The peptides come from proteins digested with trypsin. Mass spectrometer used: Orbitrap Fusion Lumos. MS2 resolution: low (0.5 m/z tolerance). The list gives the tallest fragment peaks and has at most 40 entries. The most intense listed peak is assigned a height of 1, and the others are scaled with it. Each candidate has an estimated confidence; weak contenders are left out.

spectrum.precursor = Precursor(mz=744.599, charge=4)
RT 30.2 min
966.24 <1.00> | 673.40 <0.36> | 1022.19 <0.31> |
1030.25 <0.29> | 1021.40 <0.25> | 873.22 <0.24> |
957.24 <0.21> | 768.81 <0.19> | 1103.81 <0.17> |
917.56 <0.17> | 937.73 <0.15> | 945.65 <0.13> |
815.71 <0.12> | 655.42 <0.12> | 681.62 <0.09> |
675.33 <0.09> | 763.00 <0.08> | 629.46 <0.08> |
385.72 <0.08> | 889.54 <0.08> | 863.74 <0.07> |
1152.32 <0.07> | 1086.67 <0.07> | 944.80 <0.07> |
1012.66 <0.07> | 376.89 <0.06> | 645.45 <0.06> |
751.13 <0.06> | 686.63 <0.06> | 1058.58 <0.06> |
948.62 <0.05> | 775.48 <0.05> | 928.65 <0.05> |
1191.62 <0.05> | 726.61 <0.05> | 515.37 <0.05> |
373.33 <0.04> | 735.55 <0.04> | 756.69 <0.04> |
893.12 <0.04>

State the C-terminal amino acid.
It is lysine (K).

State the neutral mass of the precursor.
Subtract 1.00728 from the m/z and multiply the result by 4: 2974.367 Da.

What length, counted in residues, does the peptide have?
Number of residues: 27.

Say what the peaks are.
- b8++, 385.72
- b5, 515.37
- b7-H2O, 655.42
- b7, 673.40
- y13++, 751.13
- y14++, 815.71
- y15++, 873.22
- b9, 917.56
- y16++, 937.73
- y17-H2O++ or y17-NH3++, 957.24
- y17++, 966.24
- y18++, 1030.25
- y19++, 1103.81
- y20++, 1152.32

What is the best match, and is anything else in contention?
1) GSRVDGTPFQGEDEEELRGGLEEHGFK - secure, 99%